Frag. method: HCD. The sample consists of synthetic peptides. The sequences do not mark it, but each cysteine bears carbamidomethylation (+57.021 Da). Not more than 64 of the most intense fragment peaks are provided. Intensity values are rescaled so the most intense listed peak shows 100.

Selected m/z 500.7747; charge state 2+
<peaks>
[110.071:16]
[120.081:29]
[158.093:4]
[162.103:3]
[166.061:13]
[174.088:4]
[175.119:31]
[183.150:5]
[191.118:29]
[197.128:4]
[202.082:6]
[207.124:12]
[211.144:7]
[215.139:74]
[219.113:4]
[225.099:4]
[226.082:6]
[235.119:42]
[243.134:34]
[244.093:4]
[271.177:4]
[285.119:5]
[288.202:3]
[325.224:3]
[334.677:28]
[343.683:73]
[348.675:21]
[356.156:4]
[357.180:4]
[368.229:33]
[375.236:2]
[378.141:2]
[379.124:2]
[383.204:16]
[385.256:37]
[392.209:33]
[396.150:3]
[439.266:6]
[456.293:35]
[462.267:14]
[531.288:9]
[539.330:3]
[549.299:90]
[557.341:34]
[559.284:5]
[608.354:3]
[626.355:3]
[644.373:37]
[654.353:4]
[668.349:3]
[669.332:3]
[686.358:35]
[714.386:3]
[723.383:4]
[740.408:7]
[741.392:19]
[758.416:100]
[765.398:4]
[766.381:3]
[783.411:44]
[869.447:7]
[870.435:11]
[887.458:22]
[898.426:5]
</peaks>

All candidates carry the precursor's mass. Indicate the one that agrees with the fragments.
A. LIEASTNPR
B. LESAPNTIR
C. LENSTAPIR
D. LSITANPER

Option: C; peptide: LENSTAPIR. How many b and y ions match? 2 for A, 5 for B, 10 for C and 2 for D.

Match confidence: confident
Fragment annotation: y1-NH3 158.093 | int(NS-CO) 174.088 | y1 175.119 | int(PI-CO) 183.150 | int(NS) 202.082 | int(PI) 211.144 | a2 215.139 | int(EN-H2O) 226.082 | b2 243.134 | int(EN) 244.093 | y2-NH3 271.177 | y2 288.202 | b3 357.180 | y3-NH3 368.229 | y3 385.256 | y4-NH3 439.266 | y4 456.293 | y5-H2O 539.330 | y5 557.341 | y6 644.373 | y7-H2O 740.408 | y7-NH3 741.392 | y7 758.416 | y8-H2O 869.447 | y8-NH3 870.435 | y8 887.458